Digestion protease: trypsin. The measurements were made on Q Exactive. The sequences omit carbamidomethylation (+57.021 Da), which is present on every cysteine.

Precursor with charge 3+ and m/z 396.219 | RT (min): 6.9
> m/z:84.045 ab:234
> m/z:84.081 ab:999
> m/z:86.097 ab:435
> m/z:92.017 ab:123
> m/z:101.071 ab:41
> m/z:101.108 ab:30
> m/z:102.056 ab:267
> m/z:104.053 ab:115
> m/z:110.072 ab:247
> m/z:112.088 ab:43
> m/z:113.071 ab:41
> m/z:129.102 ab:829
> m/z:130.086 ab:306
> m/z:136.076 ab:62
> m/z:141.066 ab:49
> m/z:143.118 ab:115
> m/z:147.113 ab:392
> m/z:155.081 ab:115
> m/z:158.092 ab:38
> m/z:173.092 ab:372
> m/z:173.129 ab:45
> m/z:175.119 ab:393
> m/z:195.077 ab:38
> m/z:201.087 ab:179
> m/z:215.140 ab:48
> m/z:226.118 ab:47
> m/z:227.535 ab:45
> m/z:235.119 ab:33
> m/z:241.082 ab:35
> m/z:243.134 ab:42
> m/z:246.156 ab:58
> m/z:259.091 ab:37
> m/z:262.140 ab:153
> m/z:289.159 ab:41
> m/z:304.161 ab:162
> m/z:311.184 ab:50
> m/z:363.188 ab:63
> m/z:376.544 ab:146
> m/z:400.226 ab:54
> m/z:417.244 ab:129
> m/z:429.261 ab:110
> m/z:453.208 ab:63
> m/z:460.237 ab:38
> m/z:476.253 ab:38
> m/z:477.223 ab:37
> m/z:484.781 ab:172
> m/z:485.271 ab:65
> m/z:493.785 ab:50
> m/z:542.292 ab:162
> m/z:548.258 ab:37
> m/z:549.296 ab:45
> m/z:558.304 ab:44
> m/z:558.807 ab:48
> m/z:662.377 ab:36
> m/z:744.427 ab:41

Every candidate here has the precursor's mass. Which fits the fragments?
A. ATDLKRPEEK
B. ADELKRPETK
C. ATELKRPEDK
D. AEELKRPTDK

Option D: AEELKRPTDK. Matched b and y fragment ions: 3 for A, 2 for B, 4 for C and 8 for D.

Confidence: 99%
Fragment assignments: 84.045: imm(E-18); 84.081: imm(K-17); 86.097: imm(L/I); 101.108: imm(K); 102.056: imm(E); 112.088: imm(R-17); 129.102: y1-18; 130.086: y1-17; 147.113: y1; 173.092: a2; 201.087: b2; 262.140: y2; 363.188: y3; 429.261: y7(2+); 460.237: y4; 484.781: y8-18(2+); 485.271: y8-17(2+); 493.785: y8(2+); 549.296: y9-18(2+); 558.304: y9(2+); 558.807: y9(2+) M+1